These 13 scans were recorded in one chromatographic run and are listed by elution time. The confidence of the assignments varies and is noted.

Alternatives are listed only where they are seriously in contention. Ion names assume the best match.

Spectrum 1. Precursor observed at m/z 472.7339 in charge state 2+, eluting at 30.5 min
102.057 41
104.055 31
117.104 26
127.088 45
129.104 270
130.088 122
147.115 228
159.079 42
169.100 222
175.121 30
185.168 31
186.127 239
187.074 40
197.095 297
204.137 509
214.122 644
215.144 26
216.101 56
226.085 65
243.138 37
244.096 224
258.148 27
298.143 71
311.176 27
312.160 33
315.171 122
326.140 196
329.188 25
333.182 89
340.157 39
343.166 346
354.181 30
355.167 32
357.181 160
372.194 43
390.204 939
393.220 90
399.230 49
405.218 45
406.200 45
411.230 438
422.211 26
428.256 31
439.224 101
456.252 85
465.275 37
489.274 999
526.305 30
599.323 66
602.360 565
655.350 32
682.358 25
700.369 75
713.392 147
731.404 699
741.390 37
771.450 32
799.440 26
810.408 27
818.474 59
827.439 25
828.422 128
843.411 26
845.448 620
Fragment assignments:
147.12,y1 +K
526.31,y4 +HIE
655.35,y5 +E
843.41,y7 +GM
422.21,y7 2+
159.08,b2 +TG
129.10,y1-H2O
130.09,y1-NH3
258.15,y2-H2O
102.06,imm E
104.06,imm M
Assignment: TGMEHIEK
Estimated probability: 80%
Runners-up: nothing close

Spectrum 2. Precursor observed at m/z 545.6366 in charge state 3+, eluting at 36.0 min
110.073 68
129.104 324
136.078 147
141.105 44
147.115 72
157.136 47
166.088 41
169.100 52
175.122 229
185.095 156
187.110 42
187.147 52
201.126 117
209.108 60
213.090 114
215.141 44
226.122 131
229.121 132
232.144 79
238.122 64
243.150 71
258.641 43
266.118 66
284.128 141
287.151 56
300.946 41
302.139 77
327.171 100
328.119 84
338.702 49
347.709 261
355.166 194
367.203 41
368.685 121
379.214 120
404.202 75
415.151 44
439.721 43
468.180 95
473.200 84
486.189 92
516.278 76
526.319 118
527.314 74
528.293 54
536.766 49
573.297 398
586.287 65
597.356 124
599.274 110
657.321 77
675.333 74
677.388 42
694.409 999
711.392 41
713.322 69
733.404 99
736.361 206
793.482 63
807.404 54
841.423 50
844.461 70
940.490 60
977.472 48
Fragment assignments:
175.12,y1 +R
526.32,y4 +TIH
597.36,y5 +A
694.41,y6 +P
347.71,y6 2+
793.48,y7 +V
213.09,b2 +DP
328.12,b3 +D
415.15,b4 +S
486.19,b5 +A
599.27,b6 +I
713.32,b7 +N
841.42,b8 +K
940.49,b9 +V
677.39,y6-NH3
338.70,y6-H2O 2+
468.18,b5-H2O
185.10,a2
141.11,int PA-CO
169.10,int PA
187.15,int TI-CO
215.14,int TI
243.15,int NK
110.07,imm H
Assignment: DPDSAINKVPATIHR picked at isotope +1
Estimated probability: 98%
Runners-up: nothing close
PTMs: none
Intensity explained: 45%
Organism: Brochothrix thermosphacta

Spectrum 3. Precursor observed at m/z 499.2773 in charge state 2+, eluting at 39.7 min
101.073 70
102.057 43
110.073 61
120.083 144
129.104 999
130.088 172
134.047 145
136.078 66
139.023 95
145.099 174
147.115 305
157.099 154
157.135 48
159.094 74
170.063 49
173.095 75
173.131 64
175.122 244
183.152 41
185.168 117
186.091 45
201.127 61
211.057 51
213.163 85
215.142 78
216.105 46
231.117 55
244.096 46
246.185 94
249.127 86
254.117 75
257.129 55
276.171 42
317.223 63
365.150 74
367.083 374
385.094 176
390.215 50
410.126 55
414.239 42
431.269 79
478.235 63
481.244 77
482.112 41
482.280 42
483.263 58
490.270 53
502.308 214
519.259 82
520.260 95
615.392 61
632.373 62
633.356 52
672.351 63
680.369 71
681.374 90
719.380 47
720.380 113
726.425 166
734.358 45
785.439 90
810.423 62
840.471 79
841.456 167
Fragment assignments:
147.12,y1 +K
246.19,y2 +V
317.22,y3 +A
431.27,y4 +N
502.31,y5 +A
615.39,y6 +L
726.43,y7 +Q(-17.03)
841.46,y8 +D
157.10,b2 +GV
130.09,y1-NH3
414.24,y4-NH3
254.12,b3-H2O
365.15,b4-H2O
478.24,b5-H2O
734.36,b8-H2O
129.10,a2
490.27,precursor-H2O 2+
186.09,int AN
257.13,int ANA
Assignment: GVDQ(-17.03)LANAVK
Estimated probability: 75%
Runners-up: nothing close

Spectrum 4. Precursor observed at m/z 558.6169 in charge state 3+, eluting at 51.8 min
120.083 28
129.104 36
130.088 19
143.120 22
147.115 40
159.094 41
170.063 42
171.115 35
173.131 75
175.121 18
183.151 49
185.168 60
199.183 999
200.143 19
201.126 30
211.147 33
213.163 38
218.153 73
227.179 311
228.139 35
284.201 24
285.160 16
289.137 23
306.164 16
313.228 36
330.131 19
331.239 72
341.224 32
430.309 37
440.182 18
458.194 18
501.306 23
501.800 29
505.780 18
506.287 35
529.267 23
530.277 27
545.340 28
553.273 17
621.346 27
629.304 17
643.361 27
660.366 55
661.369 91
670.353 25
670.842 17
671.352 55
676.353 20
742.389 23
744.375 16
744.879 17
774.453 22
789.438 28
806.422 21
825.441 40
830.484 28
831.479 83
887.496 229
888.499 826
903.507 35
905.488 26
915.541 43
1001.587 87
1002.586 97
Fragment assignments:
175.12,y1 +R
621.35,y5
825.44,y7 +GF
505.78,y8 2+ +K(+57.02)
670.84,y11 2+ +NSE
744.38,y12 2+ +F
629.30,b10 2+
306.16,a2
120.08,imm F
159.09,imm W
744.88,y12 2+ M+1
Assignment: WFNSEK(+57.02)GFGFIER
Estimated probability: 35%
Runners-up: nothing close

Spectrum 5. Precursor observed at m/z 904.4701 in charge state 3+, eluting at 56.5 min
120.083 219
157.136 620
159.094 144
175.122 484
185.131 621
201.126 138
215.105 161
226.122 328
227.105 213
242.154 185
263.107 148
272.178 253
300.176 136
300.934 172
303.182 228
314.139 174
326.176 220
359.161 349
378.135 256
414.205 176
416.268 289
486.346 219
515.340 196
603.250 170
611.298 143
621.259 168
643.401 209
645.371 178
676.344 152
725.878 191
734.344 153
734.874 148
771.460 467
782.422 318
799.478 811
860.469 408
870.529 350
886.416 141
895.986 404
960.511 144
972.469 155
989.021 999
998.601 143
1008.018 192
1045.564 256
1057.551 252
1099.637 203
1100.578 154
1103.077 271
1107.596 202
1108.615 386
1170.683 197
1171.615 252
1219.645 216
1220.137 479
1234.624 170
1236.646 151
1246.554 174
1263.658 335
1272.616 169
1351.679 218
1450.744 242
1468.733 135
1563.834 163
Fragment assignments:
175.12,y1 +R
486.35,y4 +VVL
799.48,y7 +PTD
1107.60,y10 +NGH
1236.65,y11 +E
1351.68,y12 +D
676.34,y12 2+
1450.74,y13 +V
725.88,y13 2+
1563.83,y14 +I
782.42,y14 2+
860.47,y16 2+ +GV
895.99,y17 2+ +A
960.51,y18 2+ +E
989.02,y19 2+ +G
1045.56,y20 2+ +I
1103.08,y21 2+ +D
359.16,b4
621.26,b6 +FD
734.34,b7 +I
226.12,b3-H2O
603.25,b6-H2O
215.11,int VD
263.11,int DF
314.14,int PTD
378.14,int DFD
120.08,imm F
Assignment: GSVDFDIGEAGVIVDENGHPTDVVLR picked at isotope +1
Estimated probability: 90%
Runners-up: nothing close
PTMs: none
Intensity explained: 47%
Organism: Brochothrix thermosphacta

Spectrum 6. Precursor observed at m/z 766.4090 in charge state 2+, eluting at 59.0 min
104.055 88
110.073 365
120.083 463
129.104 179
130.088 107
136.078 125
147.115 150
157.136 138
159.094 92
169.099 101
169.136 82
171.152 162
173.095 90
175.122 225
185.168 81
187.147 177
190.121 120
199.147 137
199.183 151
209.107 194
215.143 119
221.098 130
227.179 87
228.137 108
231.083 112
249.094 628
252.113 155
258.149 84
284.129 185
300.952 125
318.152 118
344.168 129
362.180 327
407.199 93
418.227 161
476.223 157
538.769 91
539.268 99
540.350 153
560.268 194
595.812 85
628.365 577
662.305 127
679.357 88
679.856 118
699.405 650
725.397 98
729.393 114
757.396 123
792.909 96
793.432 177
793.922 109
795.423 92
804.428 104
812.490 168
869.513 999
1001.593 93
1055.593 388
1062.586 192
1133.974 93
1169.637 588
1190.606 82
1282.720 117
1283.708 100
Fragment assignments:
175.12,y1 +R
418.23,y3 +GW
628.37,y5 +PI
699.41,y6 +A
812.49,y7 +I
869.51,y8 +G
1055.59,y9 +W
1169.64,y10 +N
1282.72,y11 +I
249.09,b2 +M(+15.99)T
362.18,b3 +I
476.22,b4 +N
662.31,b5 +W
231.08,b2-H2O
344.17,b3-H2O
221.10,a2
757.40,precursor-NH3 2+
169.10,int AP
187.15,int TI-CO
215.14,int TI
228.14,int IN
104.06,imm M
159.09,imm W
Assignment: M(+15.99)TINWGIAPIGWR picked at isotope +1
Estimated probability: 99%
Runners-up: nothing close
PTMs: oxidation on M1
Intensity explained: 53%
Organism: Brochothrix thermosphacta

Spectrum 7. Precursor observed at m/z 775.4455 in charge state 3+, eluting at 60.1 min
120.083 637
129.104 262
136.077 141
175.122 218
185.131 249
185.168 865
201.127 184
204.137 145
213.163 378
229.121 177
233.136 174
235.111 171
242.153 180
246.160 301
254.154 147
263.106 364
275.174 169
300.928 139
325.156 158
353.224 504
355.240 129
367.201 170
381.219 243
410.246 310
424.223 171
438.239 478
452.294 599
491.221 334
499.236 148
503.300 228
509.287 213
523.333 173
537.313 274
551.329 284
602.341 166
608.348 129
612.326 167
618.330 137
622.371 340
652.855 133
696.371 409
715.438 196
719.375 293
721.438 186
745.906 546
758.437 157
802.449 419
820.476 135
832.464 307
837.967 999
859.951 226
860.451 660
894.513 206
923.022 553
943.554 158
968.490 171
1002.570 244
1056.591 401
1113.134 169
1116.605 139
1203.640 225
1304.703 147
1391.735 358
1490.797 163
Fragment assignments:
175.12,y1 +R
246.16,y2 +A
503.30,y4 +KE
618.33,y5 +D
719.38,y6 +T
832.46,y7 +L
1002.57,y9 +GL
1116.61,y10 +N
1203.64,y11 +S
1304.70,y12 +T
652.86,y12 2+
1391.74,y13 +S
696.37,y13 2+
1490.80,y14 +V
745.91,y14 2+
802.45,y15 2+ +I
837.97,y16 2+ +A
894.51,y17 2+ +I
923.02,y18 2+ +G
1056.59,y21 2+ +N(-17.03)GL
1113.13,y22 2+ +L
213.16,b2 +VL
367.20,b4 +N(-17.03)G
537.31,b6 +LG
721.44,b8 +IA
185.17,a2
185.13,int IA
242.15,int GIA
325.16,int N(-17.03)GLG
355.24,int LGIA
381.22,int LN(-17.03)GL
Assignment: VLN(-17.03)GLGIAIVSTSNGLLTDKEAR
Estimated probability: 70%
Runners-up: nothing close

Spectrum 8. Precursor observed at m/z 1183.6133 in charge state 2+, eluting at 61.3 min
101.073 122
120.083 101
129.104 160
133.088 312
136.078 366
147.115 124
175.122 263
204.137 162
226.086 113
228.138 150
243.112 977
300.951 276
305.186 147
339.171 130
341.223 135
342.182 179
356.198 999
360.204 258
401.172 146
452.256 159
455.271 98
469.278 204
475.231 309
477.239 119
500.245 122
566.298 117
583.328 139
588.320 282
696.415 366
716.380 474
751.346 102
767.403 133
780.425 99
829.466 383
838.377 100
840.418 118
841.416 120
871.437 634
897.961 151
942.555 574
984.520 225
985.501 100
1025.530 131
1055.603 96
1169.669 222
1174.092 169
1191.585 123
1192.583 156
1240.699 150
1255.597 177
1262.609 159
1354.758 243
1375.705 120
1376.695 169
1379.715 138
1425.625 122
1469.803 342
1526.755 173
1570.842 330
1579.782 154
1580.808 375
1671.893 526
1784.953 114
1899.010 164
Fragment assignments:
147.12,y1 +K
204.14,y2 +G
305.19,y3 +T
452.26,y4 +F
840.42,y8
1191.59,y11 +HVD
1262.61,y12 +A
1375.71,y13 +L
1579.78,y15 +GF
401.17,b4
500.25,b5 +V
129.10,y1-H2O
767.40,b8-H2O
1174.09,precursor-NH3 2+
120.08,imm F
841.42,y8 M+1
1192.58,y11 M+1
Assignment: GDLDVATIGFLAHVDTATDFTGK picked at isotope +2
Estimated probability: 90%
Runners-up: nothing close
PTMs: none
Intensity explained: 16%
Organism: Brochothrix thermosphacta

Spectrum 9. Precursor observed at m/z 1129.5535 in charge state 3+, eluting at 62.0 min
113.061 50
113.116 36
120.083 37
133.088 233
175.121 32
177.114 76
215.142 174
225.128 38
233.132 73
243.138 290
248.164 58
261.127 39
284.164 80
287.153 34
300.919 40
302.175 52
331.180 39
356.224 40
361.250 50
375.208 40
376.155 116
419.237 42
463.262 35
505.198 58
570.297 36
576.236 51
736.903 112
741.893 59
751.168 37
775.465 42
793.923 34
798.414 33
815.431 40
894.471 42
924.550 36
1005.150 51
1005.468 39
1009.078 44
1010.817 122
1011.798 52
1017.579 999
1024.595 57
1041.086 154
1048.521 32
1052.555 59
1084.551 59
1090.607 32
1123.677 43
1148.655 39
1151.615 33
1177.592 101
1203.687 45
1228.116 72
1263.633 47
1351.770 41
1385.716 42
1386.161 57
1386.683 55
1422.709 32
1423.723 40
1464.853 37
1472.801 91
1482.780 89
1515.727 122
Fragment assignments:
175.12,y1 +R
775.47,y6
1090.61,y9 +SLD
1203.69,y10 +L
1472.80,y13 +PGD
736.90,y13 2+
793.92,y14 2+ +N
1084.55,y19 2+
1177.59,y21 2+ +GE
1228.12,y22 2+ +T
1263.63,y23 2+ +A
1515.73,y27 2+
1010.82,y27 3+
1048.52,y28 3+ +L
243.14,b2 +EL
356.22,b3 +L
225.13,b2-H2O
215.14,a2
376.16,int PYD
505.20,int PYDE
576.24,int PYDEA
120.08,imm F
Assignment: ELLPYDEATGEFSFEANPGDLSLDKLEVMR picked at isotope +1
Estimated probability: 90%
Runners-up: nothing close
PTMs: none
Intensity explained: 35%
Organism: Brochothrix thermosphacta

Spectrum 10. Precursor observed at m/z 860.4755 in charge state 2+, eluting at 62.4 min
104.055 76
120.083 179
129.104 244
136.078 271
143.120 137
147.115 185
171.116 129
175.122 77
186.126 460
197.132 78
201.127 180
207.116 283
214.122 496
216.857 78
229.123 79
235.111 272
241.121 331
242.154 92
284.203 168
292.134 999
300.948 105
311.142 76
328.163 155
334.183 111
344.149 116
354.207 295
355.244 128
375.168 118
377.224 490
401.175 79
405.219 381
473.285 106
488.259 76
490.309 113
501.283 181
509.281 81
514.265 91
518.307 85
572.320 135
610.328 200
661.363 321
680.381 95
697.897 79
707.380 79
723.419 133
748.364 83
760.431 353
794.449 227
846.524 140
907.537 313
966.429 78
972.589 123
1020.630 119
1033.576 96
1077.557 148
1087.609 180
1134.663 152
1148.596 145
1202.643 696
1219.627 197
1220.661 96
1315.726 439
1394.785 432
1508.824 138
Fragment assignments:
147.12,y1 +K
661.36,y6
760.43,y7 +V
972.59,y9 +IV
1087.61,y10 +D
1202.64,y11 +D
1315.73,y12 +I
235.11,b2 +AY
292.13,b3 +G
405.22,b4 +L
518.31,b5 +I
748.36,b7 +DD
129.10,y1-H2O
207.12,a2
377.22,a4
490.31,a5
284.20,int GLI
334.18,int YGL
344.15,int IDD
136.08,imm Y
Assignment: AYGLIDDIVVS(+27.99)SQALK
Estimated probability: 45%
Runners-up: AYGLIDDIVVSS(+27.99)QALK (45%)
Same sequence; the site is what is uncertain.
Organism: Brochothrix thermosphacta

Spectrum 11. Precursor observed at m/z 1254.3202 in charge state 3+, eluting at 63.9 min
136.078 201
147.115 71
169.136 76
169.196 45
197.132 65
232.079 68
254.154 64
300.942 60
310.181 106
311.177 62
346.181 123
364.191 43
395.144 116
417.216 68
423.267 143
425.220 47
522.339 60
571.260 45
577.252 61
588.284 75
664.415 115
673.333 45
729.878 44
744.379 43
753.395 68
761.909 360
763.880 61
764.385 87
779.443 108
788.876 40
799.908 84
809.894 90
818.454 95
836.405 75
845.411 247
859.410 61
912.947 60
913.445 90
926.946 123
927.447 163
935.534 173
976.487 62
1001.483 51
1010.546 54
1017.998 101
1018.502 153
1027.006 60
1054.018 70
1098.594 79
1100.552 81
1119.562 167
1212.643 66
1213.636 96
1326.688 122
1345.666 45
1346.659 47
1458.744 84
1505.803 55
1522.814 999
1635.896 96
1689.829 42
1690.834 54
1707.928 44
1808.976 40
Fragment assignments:
147.12,y1 +K
310.18,y2 +Y
423.27,y3 +L
522.34,y4 +V
664.42,y6 +AA
779.44,y7 +D
935.53,y9 +GV
1098.59,y10 +Y
1212.64,y11 +N
1326.69,y12 +N
1522.81,y14 +PV
761.91,y14 2+
1635.90,y15 +L
818.45,y15 2+
364.19,b3 +YSL
753.40,b6 +FEI
1119.56,b9 +THQ
1345.67,b11 +PE
673.33,b11 2+
1458.74,b12 +L
729.88,b12 2+
809.89,b13 2+ +C(+57.02)
1689.83,b14 +A
845.41,b14 2+
926.95,b15 2+ +Y
976.49,b16 2+ +V
1027.01,b17 2+ +T
346.18,b3-H2O
836.41,b14-H2O 2+
1018.00,b17-H2O 2+
1018.50,b17-NH3 2+
1054.02,b18-NH3 2+
169.14,int PV-CO
197.13,int PV
232.08,int C(+57.02)A
311.18,int PVN
395.14,int C(+57.02)AY
425.22,int PVNN
571.26,int PELC(+57.02)A
588.28,int PVNNY
136.08,imm Y
927.45,b15 2+ M+1
1213.64,y11 M+1
1346.66,b11 M+1
1690.83,b14 M+1
Assignment: YSLFEITHQPELC(+57.02)AYVTALPVNNYGVDAAVLYK picked at isotope +2
Estimated probability: 99%
Runners-up: nothing close
PTMs: carbamidomethylation on C13
Intensity explained: 82%
Organism: Brochothrix thermosphacta

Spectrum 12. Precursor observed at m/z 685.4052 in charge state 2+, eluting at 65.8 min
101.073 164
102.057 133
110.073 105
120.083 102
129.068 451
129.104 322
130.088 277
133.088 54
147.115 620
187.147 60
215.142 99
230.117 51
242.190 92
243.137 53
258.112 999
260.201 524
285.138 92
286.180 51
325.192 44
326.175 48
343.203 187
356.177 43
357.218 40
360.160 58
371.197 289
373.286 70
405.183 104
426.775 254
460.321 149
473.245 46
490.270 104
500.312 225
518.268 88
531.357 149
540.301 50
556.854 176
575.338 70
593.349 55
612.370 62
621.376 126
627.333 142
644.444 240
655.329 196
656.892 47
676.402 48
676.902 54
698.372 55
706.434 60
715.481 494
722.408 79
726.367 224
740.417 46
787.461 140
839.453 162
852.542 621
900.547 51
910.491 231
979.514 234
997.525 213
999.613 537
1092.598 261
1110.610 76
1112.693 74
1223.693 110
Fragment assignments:
147.12,y1 +K
260.20,y2 +L
373.29,y3 +I
460.32,y4 +S
531.36,y5 +A
644.44,y6 +L
715.48,y7 +A
852.54,y8 +H
426.78,y8 2+
999.61,y9 +F
500.31,y9 2+
1112.69,y10 +I
556.85,y10 2+
621.38,y11 2+ +E
656.89,y12 2+ +A
129.07,b2 +GA
258.11,b3 +E
371.20,b4 +I
518.27,b5 +F
655.33,b6 +H
726.37,b7 +A
839.45,b8 +L
910.49,b9 +A
997.53,b10 +S
1110.61,b11 +I
1223.69,b12 +L
129.10,y1-H2O
130.09,y1-NH3
242.19,y2-H2O
612.37,y11-H2O 2+
979.51,b10-H2O
1092.60,b11-H2O
101.07,a2
230.12,a3
343.20,a4
490.27,a5
627.33,a6
698.37,a7
676.40,precursor-H2O 2+
215.14,int EI-CO
243.14,int EI
285.14,int FH
356.18,int FHA
102.06,imm E
110.07,imm H
120.08,imm F
676.90,precursor-H2O 2+ M+1
Assignment: GAEIFHALASILK
Estimated probability: 99%
Runners-up: nothing close
PTMs: none
Intensity explained: 90%
Organism: Brochothrix thermosphacta
Cleavage: one end was not made by the enzyme

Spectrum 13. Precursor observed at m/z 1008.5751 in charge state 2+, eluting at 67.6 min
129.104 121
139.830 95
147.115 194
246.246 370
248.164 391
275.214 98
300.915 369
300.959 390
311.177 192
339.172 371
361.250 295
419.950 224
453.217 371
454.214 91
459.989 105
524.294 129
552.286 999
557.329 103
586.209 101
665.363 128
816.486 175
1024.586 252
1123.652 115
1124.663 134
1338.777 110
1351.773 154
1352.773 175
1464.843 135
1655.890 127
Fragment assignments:
147.12,y1 +K
248.16,y2 +T
361.25,y3 +I
816.49,y7
1024.59,y9 +AH
1123.65,y10 +V
1351.77,y12 +DI
1464.84,y13 +L
339.17,b4
453.22,b5 +N
552.29,b6 +V
665.36,b7 +L
1655.89,b16
129.10,y1-H2O
311.18,a4
1124.66,y10 M+1
1352.77,y12 M+1
Assignment: AD(-18.01)GINVLDIVAHDNLIITK
Estimated probability: 85%
Runners-up: nothing close
PTMs: dehydration on D2
Intensity explained: 66%
Organism: Brochothrix thermosphacta

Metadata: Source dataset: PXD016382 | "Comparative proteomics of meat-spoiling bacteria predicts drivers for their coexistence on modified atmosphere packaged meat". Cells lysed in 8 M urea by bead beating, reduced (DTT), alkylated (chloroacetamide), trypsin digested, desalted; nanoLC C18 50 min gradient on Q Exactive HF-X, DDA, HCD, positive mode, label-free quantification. Experimental condition: material: bacterial cells; medium: meat simulation medium; time: exponential growth phase. Digest: trypsin. The instrument was Q Exactive HF-X, and the fragmentation method was HCD.